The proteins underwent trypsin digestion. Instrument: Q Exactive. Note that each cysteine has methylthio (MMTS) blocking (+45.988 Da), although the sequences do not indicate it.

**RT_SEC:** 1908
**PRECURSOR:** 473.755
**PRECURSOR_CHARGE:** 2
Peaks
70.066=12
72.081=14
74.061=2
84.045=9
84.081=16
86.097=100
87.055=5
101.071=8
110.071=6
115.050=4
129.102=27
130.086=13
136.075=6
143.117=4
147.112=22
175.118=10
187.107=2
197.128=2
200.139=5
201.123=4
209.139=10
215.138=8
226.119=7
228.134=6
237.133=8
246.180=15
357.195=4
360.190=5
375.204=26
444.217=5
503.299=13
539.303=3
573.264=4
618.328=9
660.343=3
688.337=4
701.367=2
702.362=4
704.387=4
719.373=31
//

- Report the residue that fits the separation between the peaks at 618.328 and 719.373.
  Peak-to-peak difference 101.045; matches threonine (T), residue mass 101.048.

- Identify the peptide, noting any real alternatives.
  GGITDKPMK
Est. probability: 99%

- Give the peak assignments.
  70.066	immonium P
74.061	immonium T
84.081	immonium K-NH3
86.097	immonium L/I
87.055	a2
115.050	b2
129.102	y1-H2O
130.086	y1-NH3
147.112	y1
197.128	int IT-H2O
200.139	a3
215.138	int IT
228.134	b3
357.195	y3-H2O
360.190	y6++
375.204	y3
503.299	y4
618.328	y5
701.367	y6-H2O
719.373	y6

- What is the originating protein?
  Tricalbin-3 (TCB3, Q03640), residues 1262 to 1270.